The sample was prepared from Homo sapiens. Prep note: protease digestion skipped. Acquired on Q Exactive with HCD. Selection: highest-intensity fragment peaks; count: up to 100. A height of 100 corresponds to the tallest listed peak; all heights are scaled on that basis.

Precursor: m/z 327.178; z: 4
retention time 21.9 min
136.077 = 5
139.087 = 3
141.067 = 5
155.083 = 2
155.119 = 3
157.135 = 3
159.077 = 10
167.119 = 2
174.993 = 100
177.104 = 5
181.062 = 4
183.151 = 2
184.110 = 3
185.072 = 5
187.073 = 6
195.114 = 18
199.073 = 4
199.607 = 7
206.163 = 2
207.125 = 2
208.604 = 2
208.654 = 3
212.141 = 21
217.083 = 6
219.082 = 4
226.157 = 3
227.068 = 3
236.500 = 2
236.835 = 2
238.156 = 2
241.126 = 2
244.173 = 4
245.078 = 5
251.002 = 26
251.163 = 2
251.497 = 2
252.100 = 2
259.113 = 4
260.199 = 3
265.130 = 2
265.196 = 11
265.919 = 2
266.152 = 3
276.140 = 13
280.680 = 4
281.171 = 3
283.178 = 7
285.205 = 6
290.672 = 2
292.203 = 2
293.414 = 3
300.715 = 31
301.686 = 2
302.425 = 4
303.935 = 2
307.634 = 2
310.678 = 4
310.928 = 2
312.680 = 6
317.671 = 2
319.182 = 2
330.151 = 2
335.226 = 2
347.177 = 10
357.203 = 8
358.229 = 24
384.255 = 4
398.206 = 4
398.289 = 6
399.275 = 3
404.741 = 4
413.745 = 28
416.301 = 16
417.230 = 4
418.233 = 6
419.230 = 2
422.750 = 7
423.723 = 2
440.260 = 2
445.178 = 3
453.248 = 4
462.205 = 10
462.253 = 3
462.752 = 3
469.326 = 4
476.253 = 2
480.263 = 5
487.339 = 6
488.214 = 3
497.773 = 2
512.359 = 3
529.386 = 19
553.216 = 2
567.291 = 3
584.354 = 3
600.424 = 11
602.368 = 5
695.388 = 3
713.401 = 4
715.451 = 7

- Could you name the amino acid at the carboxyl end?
  L/I, leucine or isoleucine.

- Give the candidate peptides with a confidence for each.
  KM[Oxidation]ADEDALRKI
Confidence: firm, 99%
Also possible: none close

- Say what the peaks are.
  300.72  y5++
413.75  y7-H2O++
358.23  y6++
212.14  b2-CH4SO+
529.39  y4+
416.30  y3+
276.14  b2+
265.20  y4++
600.42  y5+
462.21  b4+
347.18  b3+
422.75  y7++
715.45  y6+
283.18  b3-CH4SO+
398.29  y3-H2O+
480.26  y8++
398.21  b4-CH4SO+
469.33  ALRK internal
259.11  b2-NH3+
260.20  y2+
399.28  y3-NH3+
208.65  y3++
445.18  b4-NH3+
512.36  y4-NH3+
330.15  b3-NH3+
319.18  a3+
292.20  y5-NH3++